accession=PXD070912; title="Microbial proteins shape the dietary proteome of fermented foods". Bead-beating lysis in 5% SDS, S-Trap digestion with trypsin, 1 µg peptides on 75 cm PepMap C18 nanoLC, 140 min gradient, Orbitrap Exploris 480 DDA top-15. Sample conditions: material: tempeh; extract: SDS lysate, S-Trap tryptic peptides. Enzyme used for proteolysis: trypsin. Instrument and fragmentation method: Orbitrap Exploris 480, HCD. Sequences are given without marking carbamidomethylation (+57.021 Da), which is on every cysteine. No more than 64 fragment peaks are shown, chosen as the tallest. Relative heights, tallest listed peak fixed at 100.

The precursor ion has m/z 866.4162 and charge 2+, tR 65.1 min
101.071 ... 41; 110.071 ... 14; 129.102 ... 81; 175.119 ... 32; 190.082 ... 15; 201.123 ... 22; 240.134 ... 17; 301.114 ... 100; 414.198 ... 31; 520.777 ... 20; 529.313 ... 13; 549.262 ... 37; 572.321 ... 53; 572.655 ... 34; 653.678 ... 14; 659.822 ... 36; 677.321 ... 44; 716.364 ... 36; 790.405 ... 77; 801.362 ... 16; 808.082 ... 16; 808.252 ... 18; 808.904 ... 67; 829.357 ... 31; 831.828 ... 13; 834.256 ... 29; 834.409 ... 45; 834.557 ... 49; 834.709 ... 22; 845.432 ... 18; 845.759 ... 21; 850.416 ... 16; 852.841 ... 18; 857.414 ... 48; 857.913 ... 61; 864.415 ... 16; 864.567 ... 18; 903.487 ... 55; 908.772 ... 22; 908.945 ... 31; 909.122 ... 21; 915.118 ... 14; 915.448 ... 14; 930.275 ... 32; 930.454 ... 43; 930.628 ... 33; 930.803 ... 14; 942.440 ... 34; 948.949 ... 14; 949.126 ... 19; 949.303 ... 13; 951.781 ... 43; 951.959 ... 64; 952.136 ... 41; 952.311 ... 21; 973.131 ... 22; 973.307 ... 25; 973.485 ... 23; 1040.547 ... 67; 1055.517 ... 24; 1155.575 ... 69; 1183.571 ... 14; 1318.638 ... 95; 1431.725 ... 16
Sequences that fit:
1. DGQIYDHLLQSSAER 99%
PTMs: none
Monoisotopic mass: 1730.8224 Da
Explained intensity: 46%
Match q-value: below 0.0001
Order not shown by the fragments: G2-Q3, S11-E14
Marked peaks:
101.071 ... 41 immonium Q; 110.071 ... 14 immonium H; 129.102 ... 81 ?; 175.119 ... 32 y1; 190.082 ... 15 ?; 201.123 ... 22 ?; 240.134 ... 17 ?; 301.114 ... 100 b3; 414.198 ... 31 b4; 520.777 ... 20 y9^2; 529.313 ... 13 ?; 549.262 ... 37 y5; 572.321 ... 53 ?; 572.655 ... 34 ?; 653.678 ... 14 ?; 659.822 ... 36 y11^2; 677.321 ... 44 y6; 716.364 ... 36 y12^2; 790.405 ... 77 y7; 801.362 ... 16 ?; 808.082 ... 16 ?; 808.252 ... 18 ?; 808.904 ... 67 y14^2; 829.357 ... 31 ?; 831.828 ... 13 ?; 834.256 ... 29 ?; 834.409 ... 45 ?; 834.557 ... 49 ?; 834.709 ... 22 ?; 845.432 ... 18 ?; 845.759 ... 21 ?; 850.416 ... 16 ?; 852.841 ... 18 ?; 857.414 ... 48 precursor-H2O^2; 857.913 ... 61 precursor-NH3^2; 864.415 ... 16 ?; 864.567 ... 18 ?; 903.487 ... 55 y8; 908.772 ... 22 ?; 908.945 ... 31 ?; 909.122 ... 21 ?; 915.118 ... 14 ?; 915.448 ... 14 ?; 930.275 ... 32 ?; 930.454 ... 43 ?; 930.628 ... 33 ?; 930.803 ... 14 ?; 942.440 ... 34 ?; 948.949 ... 14 ?; 949.126 ... 19 ?; 949.303 ... 13 ?; 951.781 ... 43 ?; 951.959 ... 64 ?; 952.136 ... 41 ?; 952.311 ... 21 ?; 973.131 ... 22 ?; 973.307 ... 25 ?; 973.485 ... 23 ?; 1040.547 ... 67 y9; 1055.517 ... 24 b9; 1155.575 ... 69 y10; 1183.571 ... 14 b10; 1318.638 ... 95 y11; 1431.725 ... 16 y12